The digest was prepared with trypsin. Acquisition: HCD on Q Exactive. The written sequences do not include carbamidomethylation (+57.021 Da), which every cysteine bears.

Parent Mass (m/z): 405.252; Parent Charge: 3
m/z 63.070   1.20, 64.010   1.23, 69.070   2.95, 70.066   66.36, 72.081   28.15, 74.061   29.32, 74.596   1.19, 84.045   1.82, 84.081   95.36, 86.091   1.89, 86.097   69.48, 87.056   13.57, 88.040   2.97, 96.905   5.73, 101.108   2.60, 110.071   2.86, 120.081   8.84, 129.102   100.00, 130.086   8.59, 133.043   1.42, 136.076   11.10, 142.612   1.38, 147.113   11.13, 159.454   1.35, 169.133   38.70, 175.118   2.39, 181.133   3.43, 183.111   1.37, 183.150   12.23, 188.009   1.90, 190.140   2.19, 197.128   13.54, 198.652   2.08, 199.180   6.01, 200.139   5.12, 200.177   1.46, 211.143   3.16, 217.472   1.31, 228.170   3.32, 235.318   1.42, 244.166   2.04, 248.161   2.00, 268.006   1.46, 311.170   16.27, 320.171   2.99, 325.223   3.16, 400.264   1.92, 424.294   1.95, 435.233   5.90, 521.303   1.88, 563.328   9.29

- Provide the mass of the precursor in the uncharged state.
  First m/z − 1.00728, then × 3: 1212.734 Da.

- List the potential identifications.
    KVPVNIYRPK (confidence 99%)

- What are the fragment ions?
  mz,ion
147.113,y1
74.061,y1++
244.166,y2
400.264,y3
563.328,y4
228.170,b2
325.223,b3
424.294,b4
129.102,y1-H2O
130.086,y1-NH3
211.143,b2-NH3
521.303,b5-NH3
101.108,a1
200.177,a2
169.133,internal VP-CO
197.128,internal VP
311.170,internal PVN
320.171,internal YR
70.066,immonium P
72.081,immonium V
84.081,immonium K-NH3
86.097,immonium L/I
87.056,immonium N
136.076,immonium Y

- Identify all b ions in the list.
  b2, b3 and b4.